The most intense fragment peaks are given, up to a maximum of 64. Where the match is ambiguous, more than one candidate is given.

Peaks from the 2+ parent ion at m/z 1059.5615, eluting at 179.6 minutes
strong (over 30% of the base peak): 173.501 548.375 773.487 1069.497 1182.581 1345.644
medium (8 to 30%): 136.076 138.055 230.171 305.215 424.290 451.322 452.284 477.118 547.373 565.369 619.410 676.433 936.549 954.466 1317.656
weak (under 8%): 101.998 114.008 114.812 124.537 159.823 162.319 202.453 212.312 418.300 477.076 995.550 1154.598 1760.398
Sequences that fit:
1) (tmtpro)-FIC(cam)NDDIYPGAPK(tmtpro): 0.99
PTMs: a TMTpro tag on the N-terminus, carbamidomethylation on C3 and a TMTpro tag on K13 | Molecular formula: C84[13C]14H150N18[15N]4O27S | Monoisotopic mass: 2117.1113 Da | Precursor mass error: -1.3 ppm | Intensity explained: 72% | Species: Mus musculus | Order not shown by the fragments: C3-D5
Peaks accounted for: y1 = 451.322; y2 = 548.375; y3 = 619.410; y4 = 676.433; y5 = 773.487; y6 = 936.549; b1 = 452.284; b2 = 565.369; b5 = 954.466; b6 = 1069.497; b7 = 1182.581; b8 = 1345.644; a1 = 424.290; a8 = 1317.656; imm(Y) = 136.076; whole tag = 305.215

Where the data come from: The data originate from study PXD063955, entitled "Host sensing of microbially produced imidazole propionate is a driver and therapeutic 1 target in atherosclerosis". The sample was sourced from Mus musculus. The protease used was trypsin. Instrument and fragmentation method: Orbitrap Fusion, HCD.